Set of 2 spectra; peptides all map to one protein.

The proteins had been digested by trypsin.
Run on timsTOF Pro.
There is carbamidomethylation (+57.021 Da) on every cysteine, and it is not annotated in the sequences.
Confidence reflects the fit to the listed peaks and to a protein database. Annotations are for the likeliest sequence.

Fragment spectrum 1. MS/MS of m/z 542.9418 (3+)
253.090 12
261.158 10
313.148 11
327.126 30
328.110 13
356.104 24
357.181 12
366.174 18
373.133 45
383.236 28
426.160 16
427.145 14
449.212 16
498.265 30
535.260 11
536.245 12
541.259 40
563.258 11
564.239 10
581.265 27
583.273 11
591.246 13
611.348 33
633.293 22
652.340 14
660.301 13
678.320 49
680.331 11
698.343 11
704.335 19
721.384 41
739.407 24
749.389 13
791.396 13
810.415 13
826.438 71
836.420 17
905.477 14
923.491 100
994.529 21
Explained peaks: 383.236 is y3 +HVK; 498.265 is y4 +D; 611.348 is y5 +L; 739.407 is y6 +Q; 826.438 is y7 +S; 923.491 is y8 +P; 994.529 is y9 +A; 261.158 is b2 +FL; 905.477 is y8-H2O; 253.090 is int. DH; 313.148 is int. PSQ; 366.174 is int. LDH; 373.133 is int. QDE; 541.259 is int. PSQLD; 678.320 is int. PSQLDH
Ranking: {"FLQDEAPSQLDHVK": 0.99}

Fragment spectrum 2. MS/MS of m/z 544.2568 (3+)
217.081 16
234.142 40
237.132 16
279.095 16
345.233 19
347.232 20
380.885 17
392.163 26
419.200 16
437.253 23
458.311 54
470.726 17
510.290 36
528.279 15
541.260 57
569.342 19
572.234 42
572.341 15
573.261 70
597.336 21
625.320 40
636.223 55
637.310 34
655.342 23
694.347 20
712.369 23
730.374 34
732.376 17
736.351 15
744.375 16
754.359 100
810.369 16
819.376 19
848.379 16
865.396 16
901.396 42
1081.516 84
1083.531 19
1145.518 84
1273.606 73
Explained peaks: 234.142 is y2 +SK; 347.232 is y3 +L; 510.290 is y4 +Y; 625.320 is y5 +D; 754.359 is y6 +E; 901.396 is y7 +M(ox); 1145.518 is y9 +PF; 573.261 is y9^2; 1273.606 is y10 +K; 637.310 is y10^2; 730.374 is b6; 736.351 is y6-H2O; 1081.516 is y9-CH4SO; 541.260 is y9-CH4SO^2; 712.369 is b6-H2O; 217.081 is a2; 279.095 is int. DY; 392.163 is int. PFM(ox)
Ranking: {"DELKPFM(ox)EDYLSK": 0.99}

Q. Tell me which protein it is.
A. Apolipoprotein A-I-2-like (LOC113058252, A0A6P6LEJ7, Carassius auratus).

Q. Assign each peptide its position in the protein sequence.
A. FLQDEAPSQLDHVK (20-33), DELKPFMEDYLSK (133-145).

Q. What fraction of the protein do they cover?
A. 11% of the protein: 27 of 257 residues.